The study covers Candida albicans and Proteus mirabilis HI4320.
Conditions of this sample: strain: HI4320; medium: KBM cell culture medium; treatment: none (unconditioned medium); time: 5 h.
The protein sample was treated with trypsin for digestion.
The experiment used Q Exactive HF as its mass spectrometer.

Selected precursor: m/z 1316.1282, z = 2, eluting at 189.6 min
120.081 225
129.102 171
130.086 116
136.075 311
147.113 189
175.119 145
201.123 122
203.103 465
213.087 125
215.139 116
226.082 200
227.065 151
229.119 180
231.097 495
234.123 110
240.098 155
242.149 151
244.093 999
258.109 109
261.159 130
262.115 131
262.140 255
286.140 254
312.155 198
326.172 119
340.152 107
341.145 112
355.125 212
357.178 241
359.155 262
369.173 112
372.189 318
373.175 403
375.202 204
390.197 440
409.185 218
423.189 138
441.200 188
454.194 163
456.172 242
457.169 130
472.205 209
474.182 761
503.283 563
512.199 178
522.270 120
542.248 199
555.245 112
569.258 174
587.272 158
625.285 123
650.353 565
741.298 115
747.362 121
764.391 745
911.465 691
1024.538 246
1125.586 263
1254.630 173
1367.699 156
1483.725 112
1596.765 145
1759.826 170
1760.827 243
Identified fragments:
120.08	imm(F)
129.10	y1-H2O
130.09	y1-NH3
136.08	imm(Y)
147.11	y1
201.12	internal-DI-CO
203.10	a2
213.09	b2-H2O
215.14	internal-TL
229.12	internal-DI
231.10	b2
240.10	internal-EQ-H2O
242.15	internal-LQ
244.09	internal-QD
258.11	internal-EQ
261.16	internal-LF
262.14	y2
286.14	internal-IDG
341.15	b3-H2O
357.18	internal-QDI
359.16	b3
372.19	y3-H2O
373.18	y3-NH3
375.20	internal-LFN
390.20	y3
409.19	internal-FNF
456.17	b4-H2O
472.21	internal-QDID
474.18	b4
503.28	y4
522.27	internal-LFNF
569.26	b5-H2O
587.27	b5
650.35	y5
741.30	b7-H2O
747.36	y6-NH3
764.39	y6
911.47	y7
1024.54	y8
1125.59	y9
1254.63	y10
1367.70	y11
1596.77	y13
1759.83	y14
1760.83	y14 isotope
Match: TEQDIDGLYNDLETLFNFLQDK
ID confidence: almost certain, 99%
Calculated mass: 2630.2388 Da
Mass error: +1.2 ppm
Matched intensity: 82%
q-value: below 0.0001
Protein match: Lipopolysaccharide core biosynthesis protein (PMI3171, B4F127)
Observed mass: 2630.242 Da